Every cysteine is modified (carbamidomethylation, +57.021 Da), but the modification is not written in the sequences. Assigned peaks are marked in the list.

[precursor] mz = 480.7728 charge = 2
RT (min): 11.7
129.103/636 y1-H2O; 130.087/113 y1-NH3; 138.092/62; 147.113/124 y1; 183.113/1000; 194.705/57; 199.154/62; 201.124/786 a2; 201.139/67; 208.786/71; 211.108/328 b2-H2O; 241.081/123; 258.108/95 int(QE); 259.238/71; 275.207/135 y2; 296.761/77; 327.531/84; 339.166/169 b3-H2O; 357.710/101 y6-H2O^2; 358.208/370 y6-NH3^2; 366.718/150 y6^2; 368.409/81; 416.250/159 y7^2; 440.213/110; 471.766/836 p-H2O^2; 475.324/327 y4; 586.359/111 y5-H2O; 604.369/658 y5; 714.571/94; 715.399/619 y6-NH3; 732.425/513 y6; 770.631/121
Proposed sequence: EVQESLKK
Conf.: 99%
PTMs: none | Molecular formula: C41H73N11O15 | Error: +2.4 ppm | Bond coverage: 6 of 7 | Organism: Homo sapiens

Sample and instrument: Sampled organism(s): Homo sapiens. enzyme=trypsin. Peptides were fragmented with HCD.